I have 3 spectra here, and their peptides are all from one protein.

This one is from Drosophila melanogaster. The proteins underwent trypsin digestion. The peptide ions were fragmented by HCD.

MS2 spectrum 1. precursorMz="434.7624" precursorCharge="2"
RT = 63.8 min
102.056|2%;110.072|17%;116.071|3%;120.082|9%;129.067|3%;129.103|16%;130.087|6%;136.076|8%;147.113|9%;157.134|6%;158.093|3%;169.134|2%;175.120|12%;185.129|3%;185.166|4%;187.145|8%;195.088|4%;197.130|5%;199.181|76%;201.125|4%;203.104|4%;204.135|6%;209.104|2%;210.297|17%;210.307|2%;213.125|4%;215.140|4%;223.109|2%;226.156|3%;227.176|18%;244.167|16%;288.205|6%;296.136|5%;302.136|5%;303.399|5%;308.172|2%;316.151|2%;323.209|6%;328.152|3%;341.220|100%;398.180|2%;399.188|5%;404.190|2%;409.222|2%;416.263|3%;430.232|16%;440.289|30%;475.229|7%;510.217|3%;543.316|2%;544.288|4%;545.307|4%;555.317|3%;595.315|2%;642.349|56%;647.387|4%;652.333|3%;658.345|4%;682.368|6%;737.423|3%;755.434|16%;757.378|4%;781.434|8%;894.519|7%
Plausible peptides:
1. LLSDVPPK	very strong
Peak annotations:
y1-H2O	129.10
y1-NH3	130.09
y1	147.11
internal-VP-CO	169.13
internal-VP	197.13
a2	199.18
internal-LS	201.13
y2-H2O	226.16
b2	227.18
y2	244.17
internal-SDV	302.14
internal-LSD	316.15
y3-H2O	323.21
y3	341.22
internal-SDVP	399.19
y4	440.29
y5	555.32
y6	642.35
y7-H2O	737.42
y7	755.43
Likely interfering peptide: ITGHLVHELQR (3+, m/z 434.92): y1 175.12, b2 215.14, b4 409.22, y3 416.26, y4 545.31, y5 682.37, y6 781.43, y7 894.52

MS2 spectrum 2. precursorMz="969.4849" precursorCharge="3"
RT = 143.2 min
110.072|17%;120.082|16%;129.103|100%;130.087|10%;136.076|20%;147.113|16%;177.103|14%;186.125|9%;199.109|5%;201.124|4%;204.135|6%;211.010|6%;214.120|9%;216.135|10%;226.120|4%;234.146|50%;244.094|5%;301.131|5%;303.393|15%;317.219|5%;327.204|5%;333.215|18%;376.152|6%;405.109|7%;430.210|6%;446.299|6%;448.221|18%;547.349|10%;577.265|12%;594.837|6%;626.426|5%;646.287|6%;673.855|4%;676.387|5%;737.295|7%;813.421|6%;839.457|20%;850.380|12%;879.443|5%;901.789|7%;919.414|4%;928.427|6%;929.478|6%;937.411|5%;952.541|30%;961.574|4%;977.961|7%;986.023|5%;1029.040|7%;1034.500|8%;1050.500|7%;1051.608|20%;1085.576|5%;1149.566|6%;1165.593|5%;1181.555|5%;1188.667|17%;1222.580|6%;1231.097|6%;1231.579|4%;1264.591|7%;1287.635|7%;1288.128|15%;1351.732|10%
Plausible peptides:
1. GFKDEC[Carbamidomethyl]LSIVDQYYHVIYETLVSK	very strong
Peak annotations:
H immonium	110.07
F immonium	120.08
y1-H2O	129.10
y1-NH3	130.09
Y immonium	136.08
y1	147.11
a2	177.10
internal-LS	201.12
y2-H2O	216.14
y2	234.15
internal-DQ	244.09
internal-YH	301.13
y3	333.22
internal-DEC[Carbamidomethyl]	405.11
b4-H2O	430.21
y4	446.30
b4	448.22
y5	547.35
b5	577.27
y10²⁺	594.84
y6	676.39
b6	737.30
y13-NH3²⁺	813.42
y7	839.46
b7	850.38
y14²⁺	879.44
b15²⁺	928.43
b8	937.41
y8	952.54
b16²⁺	977.96
y17²⁺	1029.04
b17²⁺	1034.50
b9	1050.50
y9	1051.61
y18²⁺	1085.58
b10	1149.57
y19²⁺	1165.59
y10	1188.67
b11	1264.59
y11	1351.73

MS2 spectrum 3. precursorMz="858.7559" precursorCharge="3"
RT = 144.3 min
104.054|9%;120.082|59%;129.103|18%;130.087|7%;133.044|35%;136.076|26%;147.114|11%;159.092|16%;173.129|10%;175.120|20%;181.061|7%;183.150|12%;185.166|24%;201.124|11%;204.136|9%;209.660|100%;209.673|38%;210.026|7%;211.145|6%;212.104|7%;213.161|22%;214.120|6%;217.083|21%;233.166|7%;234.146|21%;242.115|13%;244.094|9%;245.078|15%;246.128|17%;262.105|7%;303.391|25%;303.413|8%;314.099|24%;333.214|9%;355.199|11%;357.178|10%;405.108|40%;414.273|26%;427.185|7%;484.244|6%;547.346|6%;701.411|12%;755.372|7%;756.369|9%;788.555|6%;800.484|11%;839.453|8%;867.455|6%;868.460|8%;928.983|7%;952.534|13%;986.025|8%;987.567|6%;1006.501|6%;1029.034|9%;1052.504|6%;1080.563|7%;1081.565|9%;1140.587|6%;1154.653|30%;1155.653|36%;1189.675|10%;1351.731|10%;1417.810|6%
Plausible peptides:
1. DEC[Carbamidomethyl]LSIVDQYYHVIYETLVSK	very strong
Peak annotations:
y1-H2O	129.10
y1-NH3	130.09
C(cam) immonium	133.04
Y immonium	136.08
y1	147.11
a2	217.08
y2	234.15
b2	245.08
y3	333.21
b3	405.11
y5	547.35
y7	839.45
y15²⁺	928.98
y8	952.53
y17²⁺	1029.03
y11	1351.73

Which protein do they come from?
BcDNA.GH08312 (Sap-r, Q9Y125).

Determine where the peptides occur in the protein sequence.
GFKDECLSIVDQYYHVIYETLVSK (323-346), DECLSIVDQYYHVIYETLVSK (326-346), LLSDVPPK (833-840).

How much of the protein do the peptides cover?
The sequence coverage is 32 of 953 residues, equal to 3%.